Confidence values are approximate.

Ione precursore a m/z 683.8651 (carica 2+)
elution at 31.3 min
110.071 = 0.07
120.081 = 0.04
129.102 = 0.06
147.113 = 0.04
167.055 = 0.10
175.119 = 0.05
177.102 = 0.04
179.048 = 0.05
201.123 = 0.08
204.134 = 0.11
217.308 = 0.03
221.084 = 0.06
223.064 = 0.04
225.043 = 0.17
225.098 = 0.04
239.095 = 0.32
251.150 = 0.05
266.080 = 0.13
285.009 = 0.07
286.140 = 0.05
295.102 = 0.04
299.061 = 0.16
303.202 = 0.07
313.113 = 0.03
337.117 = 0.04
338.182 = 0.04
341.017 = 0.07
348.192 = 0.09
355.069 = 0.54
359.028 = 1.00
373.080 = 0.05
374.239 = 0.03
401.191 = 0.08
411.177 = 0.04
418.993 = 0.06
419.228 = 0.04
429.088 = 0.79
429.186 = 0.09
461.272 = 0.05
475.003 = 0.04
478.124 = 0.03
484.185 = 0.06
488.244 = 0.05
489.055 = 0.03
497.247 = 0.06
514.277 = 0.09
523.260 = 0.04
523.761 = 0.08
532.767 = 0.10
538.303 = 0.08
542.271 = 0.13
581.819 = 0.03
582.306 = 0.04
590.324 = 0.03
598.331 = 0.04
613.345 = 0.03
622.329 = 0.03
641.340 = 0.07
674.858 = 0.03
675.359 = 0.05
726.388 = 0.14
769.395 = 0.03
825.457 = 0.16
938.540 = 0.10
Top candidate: GFSHLVGAHSAVGK (99%)
Modifications: none | Elemental formula: C61H95N19O17 | Share of listed intensity explained: 32% | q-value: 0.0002 | Protein: Probable electron transfer flavoprotein subunit alpha (A0A0F7SQY0) | Position in protein: 116-129
Annotated peaks: 110.071 = Imm-H; 120.081 = Imm-F; 129.102 = y1-H2O+; 147.113 = y1+; 177.102 = a2+; 204.134 = y2+; 303.202 = y3+; 338.182 = internal-SHL; 374.239 = y4+; 401.191 = a4+; 411.177 = b4-H2O+; 429.186 = b4+; 461.272 = y5+; 488.244 = b10-H2O++; 497.247 = b10++; 514.277 = a5+; 523.761 = b11-H2O++; 532.767 = b11++; 538.303 = y11++; 542.271 = b5+; 581.819 = y12++; 582.306 = b12++; 598.331 = y6+; 613.345 = a6+; 641.340 = b6+; 674.858 = parent-H2O++; 675.359 = parent-H2O++ isotope; 726.388 = y8+; 769.395 = b8+; 825.457 = y9+; 938.540 = y10+

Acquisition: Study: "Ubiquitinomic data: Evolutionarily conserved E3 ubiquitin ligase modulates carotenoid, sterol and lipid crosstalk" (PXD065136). The sample is from Phaffia rhodozyma. Proteins were extracted from 12 h cultures in urea buffer, alkylated with iodoacetamide, digested with trypsin and desalted on C18. K-ε-GG peptides were enriched by antibody. Analysis used nanoLC C18 on a Q Exactive HF-X in positive mode, DDA top20 with HCD. Protein cleavage by trypsin. Mass spectrometer Q Exactive HF-X, fragmentation HCD.